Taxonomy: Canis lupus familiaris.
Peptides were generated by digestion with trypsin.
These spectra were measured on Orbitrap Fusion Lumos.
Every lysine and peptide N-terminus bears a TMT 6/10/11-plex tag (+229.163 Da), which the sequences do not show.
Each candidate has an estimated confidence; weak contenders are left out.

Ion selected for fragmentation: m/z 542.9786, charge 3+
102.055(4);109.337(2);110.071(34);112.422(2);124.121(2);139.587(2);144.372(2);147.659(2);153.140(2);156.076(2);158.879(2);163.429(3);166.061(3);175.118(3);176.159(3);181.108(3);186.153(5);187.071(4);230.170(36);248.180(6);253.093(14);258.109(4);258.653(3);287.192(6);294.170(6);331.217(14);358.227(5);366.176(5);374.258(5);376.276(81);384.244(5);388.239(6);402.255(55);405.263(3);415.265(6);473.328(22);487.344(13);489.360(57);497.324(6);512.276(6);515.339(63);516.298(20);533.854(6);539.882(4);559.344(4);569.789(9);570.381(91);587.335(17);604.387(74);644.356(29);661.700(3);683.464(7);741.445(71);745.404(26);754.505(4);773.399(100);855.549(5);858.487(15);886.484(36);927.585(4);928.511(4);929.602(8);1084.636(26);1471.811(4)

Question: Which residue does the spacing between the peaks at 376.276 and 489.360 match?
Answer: The gap amounts to 113.084; the matching residue is leucine or isoleucine (L/I) at residue mass 113.084.

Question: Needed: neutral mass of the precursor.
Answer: Multiplying (m/z − 1.00728) by 3 gives a neutral mass of 1625.914 Da.

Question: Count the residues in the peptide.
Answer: 11 amino acid residues.

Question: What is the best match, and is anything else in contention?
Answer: GTQAGEIHDLK - confident

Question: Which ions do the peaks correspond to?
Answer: imm. E = 102.055, imm. H = 110.071, int GE = 187.071, whole tag = 230.170, int HD = 253.093, int AGE = 258.109, b1+ = 287.192, int IHD = 366.176, y1+ = 376.276, b2+ = 388.239, y2+ = 489.360, b8++ = 512.276, b3+ = 516.298, a4+ = 559.344, b9++ = 569.789, b4+ = 587.335, y3+ = 604.387, b5+ = 644.356, y4+ = 741.445, a6+ = 745.404, b6+ = 773.399, a7+ = 858.487, b7+ = 886.484

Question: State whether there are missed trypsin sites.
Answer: No missed cleavages.

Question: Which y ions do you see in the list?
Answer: y1, y2, y3 and y4.